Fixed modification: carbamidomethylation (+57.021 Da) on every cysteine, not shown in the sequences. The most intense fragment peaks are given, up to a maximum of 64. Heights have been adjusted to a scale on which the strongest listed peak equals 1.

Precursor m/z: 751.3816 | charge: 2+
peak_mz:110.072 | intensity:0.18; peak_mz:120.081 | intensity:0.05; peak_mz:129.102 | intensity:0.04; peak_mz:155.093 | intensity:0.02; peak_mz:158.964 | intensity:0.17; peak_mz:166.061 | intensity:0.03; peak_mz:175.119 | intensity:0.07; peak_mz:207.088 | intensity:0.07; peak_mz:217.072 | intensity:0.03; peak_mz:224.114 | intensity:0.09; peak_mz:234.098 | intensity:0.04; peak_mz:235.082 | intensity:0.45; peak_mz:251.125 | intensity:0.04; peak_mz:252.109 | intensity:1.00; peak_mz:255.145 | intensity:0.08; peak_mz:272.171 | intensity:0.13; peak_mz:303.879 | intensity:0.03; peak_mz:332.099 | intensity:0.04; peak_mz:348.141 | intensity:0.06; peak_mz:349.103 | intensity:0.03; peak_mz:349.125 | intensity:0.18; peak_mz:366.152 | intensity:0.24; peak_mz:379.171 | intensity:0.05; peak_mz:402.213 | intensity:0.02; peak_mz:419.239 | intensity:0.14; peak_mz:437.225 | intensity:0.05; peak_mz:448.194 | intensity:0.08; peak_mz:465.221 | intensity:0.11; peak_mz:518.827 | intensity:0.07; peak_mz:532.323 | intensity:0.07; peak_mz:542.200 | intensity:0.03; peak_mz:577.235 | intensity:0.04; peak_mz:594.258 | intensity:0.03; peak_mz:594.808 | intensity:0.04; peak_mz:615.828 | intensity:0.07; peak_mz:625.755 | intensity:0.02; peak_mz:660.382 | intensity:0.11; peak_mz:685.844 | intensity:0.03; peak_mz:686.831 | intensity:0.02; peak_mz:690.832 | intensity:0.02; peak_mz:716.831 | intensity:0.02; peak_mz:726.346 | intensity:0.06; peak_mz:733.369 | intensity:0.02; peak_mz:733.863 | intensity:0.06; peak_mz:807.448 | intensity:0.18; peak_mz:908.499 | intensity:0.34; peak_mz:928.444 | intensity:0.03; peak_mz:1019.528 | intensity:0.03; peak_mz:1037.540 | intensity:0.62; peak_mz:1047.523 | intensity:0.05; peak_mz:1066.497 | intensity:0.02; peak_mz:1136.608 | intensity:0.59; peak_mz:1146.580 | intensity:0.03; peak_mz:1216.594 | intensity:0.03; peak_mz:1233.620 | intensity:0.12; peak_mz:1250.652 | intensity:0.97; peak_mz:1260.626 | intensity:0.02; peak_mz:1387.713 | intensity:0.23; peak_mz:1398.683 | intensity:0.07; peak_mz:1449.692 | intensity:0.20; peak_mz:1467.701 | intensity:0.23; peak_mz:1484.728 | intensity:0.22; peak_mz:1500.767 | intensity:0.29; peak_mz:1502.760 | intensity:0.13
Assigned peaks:
  175.119 y1 +R
  272.171 y2 +P
  419.239 y3 +F
  532.323 y4 +L
  660.382 y5 +Q
  807.448 y6 +F
  908.499 y7 +T
  1037.540 y8 +E
  1136.608 y9 +V
  1250.652 y10 +N
  1387.713 y11 +H
  252.109 b2 +NH
  366.152 b3 +N
  465.221 b4 +V
  594.258 b5 +E
  255.145 y2-NH3
  402.213 y3-NH3
  1019.528 y8-H2O
  1233.620 y10-NH3
  685.844 y11-NH3(2+)
  234.098 b2-H2O
  235.082 b2-NH3
  348.141 b3-H2O
  349.125 b3-NH3
  448.194 b4-NH3
  577.235 b5-NH3
  1066.497 b9-NH3
  224.114 a2
  437.225 a4
  110.072 immonium H
  120.081 immonium F
Call: NHNVETFQLFPR [almost certain, 99%]
PTMs: none
Chemical formula: C68H100N20O19
Matched intensity: 73%
Bonds covered: 11 of 11
Source protein: Uncharacterized protein (NVIE_028510, A0A060HPQ8)
Stretches of unproven order: none

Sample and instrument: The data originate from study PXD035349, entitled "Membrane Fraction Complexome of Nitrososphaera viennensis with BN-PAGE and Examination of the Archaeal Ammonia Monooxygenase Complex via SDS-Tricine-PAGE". The specimen is from Nitrososphaera viennensis EN76. Sample details: strain: EN76; material: membrane fraction; medium: freshwater medium with ammonium chloride and pyruvate; setting: continuous bioreactor culture; extract: n-dodecyl-beta-D-maltoside solubilised membrane proteins, gel bands. Peptides were generated by digestion with trypsin. Instrument = Q Exactive HF. These are deconvoluted peaks, so an ion of higher charge, the precursor included, can appear at its 1+ m/z.